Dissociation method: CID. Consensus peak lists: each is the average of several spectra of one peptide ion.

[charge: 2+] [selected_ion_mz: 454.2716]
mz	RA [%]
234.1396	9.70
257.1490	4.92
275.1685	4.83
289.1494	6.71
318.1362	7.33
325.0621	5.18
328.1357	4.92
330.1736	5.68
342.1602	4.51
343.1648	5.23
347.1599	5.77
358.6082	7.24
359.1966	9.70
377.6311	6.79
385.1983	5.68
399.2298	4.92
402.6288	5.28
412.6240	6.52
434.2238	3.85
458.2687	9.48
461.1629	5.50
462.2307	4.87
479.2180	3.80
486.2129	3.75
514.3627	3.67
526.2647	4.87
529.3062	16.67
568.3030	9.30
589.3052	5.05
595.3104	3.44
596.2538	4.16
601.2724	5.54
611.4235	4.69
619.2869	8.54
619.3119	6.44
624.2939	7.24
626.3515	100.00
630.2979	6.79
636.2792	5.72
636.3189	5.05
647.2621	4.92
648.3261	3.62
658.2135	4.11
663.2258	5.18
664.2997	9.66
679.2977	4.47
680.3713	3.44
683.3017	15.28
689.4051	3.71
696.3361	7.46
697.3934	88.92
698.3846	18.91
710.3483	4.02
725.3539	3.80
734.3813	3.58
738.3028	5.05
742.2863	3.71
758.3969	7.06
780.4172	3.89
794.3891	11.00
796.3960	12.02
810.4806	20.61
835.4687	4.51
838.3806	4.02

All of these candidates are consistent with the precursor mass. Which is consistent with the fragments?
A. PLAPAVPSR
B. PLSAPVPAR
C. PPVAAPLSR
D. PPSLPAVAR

A; PLAPAVPSR.

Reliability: 0.99
Annotation:
  626.3515 y6
  697.3934 y7
  810.4806 y8
  698.3846 y7+i
  529.3062 y5
  359.1966 y3
  458.2687 y4
  680.3713 y7-NH3